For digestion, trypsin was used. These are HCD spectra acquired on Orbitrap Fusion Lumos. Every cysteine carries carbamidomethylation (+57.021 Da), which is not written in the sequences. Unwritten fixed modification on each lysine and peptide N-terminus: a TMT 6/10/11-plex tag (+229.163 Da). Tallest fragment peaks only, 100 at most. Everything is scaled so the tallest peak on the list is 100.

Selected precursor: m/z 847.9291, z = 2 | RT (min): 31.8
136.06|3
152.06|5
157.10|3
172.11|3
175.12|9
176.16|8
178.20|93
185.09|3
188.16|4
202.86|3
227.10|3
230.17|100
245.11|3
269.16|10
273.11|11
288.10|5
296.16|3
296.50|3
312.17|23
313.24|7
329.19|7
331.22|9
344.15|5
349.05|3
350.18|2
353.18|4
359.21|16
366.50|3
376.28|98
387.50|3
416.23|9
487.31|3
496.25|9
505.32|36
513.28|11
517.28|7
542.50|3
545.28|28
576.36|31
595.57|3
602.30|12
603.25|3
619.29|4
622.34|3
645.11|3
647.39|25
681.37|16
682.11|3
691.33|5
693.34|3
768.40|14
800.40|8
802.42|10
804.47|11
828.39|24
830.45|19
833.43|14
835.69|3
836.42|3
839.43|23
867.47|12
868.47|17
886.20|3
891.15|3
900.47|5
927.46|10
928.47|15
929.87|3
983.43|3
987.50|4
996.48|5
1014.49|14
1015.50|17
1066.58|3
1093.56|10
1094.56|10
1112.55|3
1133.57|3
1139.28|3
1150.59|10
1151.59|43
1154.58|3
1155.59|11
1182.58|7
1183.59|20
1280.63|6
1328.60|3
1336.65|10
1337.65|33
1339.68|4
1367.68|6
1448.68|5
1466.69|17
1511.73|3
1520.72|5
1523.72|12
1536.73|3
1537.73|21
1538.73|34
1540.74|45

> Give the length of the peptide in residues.
15 amino acid residues.

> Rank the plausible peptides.
EGEGPEVSPAPSPGR
Estimated confidence: near certain
Lower-ranked matches: none found

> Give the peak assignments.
{"175.12": "y1+", "329.19": "y3+", "513.28": "y5+", "681.37": "y7+", "768.40": "y8+", "867.47": "y9+", "1093.56": "y11+", "1150.59": "y12+", "1336.65": "y14+", "359.21": "b1+", "416.23": "b2+", "545.28": "b3+", "602.30": "b4+", "828.39": "b6+", "927.46": "b7+", "1014.49": "b8+", "1182.58": "b10+", "312.17": "y3-NH3+", "496.25": "y5-NH3+", "996.48": "b8-H2O+", "331.22": "a1+", "517.28": "a3+", "800.40": "a6+", "1154.58": "a10+", "353.18": "internal-SPAP", "230.17": "whole tag", "1015.50": "b8+ 13C", "1094.56": "y11+ 13C"}

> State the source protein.
G protein-regulated inducer of neurite outgrowth 3 (Gprin3, Q8BWS5), residues 561 to 575.